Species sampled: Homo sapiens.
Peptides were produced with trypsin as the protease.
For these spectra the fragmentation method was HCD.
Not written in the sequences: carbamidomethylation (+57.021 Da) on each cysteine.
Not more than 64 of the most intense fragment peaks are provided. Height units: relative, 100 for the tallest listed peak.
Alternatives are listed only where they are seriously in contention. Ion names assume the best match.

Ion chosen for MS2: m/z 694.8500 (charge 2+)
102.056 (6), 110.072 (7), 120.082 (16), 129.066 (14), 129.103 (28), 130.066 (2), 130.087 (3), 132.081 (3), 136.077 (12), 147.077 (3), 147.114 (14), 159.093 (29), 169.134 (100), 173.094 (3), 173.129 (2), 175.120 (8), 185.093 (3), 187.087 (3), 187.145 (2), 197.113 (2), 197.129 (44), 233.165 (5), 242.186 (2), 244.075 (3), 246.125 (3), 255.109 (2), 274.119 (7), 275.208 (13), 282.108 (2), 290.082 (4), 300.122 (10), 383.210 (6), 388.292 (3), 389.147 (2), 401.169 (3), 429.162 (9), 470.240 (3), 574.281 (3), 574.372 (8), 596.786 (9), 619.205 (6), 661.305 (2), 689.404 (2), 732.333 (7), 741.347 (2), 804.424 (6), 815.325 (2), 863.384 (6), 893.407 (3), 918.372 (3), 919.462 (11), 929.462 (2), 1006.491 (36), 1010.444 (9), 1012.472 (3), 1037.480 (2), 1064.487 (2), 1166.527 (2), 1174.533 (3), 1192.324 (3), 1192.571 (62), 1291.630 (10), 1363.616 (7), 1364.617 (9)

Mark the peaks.
mz,ion
147.114,y1
275.208,y2
388.292,y3
574.372,y4
689.404,y5
804.424,y6
919.462,y7
1006.491,y8
1192.571,y9
596.786,y9^2
1291.630,y10
197.129,b2
383.210,b3
470.240,b4
815.325,b7
129.103,y1-H2O
130.087,y1-NH3
169.134,a2
242.186,int(LK)
246.125,int(WS-CO)
274.119,int(WS)
389.147,int(WSD)
159.093,imm. W

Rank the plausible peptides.
1. PVWSDDDWLKK	0.99

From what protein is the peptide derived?
Peptidyl-prolyl cis-trans isomerase E (PPIE, Q9UNP9), residues 94 to 104.

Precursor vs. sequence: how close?
With a calculated m/z of 694.8459, the error comes to +5.9 ppm.